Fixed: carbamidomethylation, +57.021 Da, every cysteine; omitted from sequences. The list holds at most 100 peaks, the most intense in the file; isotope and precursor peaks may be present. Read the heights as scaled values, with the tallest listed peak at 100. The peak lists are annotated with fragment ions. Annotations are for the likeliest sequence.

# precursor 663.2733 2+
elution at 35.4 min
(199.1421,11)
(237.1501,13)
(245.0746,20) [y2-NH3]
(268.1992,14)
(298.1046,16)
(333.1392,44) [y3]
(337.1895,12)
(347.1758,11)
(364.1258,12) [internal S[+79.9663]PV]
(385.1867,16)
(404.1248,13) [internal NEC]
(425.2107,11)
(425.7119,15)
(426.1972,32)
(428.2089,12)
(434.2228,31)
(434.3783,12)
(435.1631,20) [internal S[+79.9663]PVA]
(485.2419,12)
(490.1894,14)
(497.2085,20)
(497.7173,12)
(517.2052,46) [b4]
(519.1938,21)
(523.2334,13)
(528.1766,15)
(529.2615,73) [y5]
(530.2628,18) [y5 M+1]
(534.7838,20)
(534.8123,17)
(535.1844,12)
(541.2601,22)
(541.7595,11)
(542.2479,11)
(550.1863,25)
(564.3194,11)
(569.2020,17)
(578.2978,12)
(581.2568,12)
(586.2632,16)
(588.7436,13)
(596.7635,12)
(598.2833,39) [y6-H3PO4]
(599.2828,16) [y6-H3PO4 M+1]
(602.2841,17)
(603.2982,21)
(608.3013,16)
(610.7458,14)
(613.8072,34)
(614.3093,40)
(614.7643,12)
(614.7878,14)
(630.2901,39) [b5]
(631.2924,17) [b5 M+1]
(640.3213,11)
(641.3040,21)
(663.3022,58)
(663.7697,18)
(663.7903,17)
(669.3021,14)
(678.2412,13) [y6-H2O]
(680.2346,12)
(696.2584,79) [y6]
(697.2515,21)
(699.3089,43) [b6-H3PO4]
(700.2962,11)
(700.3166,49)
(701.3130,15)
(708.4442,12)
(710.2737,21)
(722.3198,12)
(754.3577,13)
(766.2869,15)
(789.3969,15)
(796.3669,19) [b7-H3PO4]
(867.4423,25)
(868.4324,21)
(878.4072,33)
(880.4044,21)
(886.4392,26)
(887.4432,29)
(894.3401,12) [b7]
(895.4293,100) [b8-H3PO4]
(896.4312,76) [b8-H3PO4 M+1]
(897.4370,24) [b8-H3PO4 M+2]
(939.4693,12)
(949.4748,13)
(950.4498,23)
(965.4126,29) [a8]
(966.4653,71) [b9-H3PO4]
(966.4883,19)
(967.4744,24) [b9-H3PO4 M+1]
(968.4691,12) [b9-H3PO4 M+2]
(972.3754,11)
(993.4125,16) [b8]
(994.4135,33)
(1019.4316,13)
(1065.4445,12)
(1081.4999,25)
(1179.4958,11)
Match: LNECIS[+79.9663]PVANE, very strong
Formula: C51H85N14O23PS; Monoisotopic mass: 1324.5370 Da; Mass error: -3.8 ppm; Explained intensity: 39%; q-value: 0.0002; Protein match: Nuclear autoantigen Sp-100 (SP100, P23497); Taxon: Homo sapiens; Specificity: one end was not made by the enzyme

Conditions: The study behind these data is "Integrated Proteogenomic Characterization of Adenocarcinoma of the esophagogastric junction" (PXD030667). The sample was prepared from Homo sapiens. The peptides come from proteins digested with trypsin. These spectra were measured on autoflex.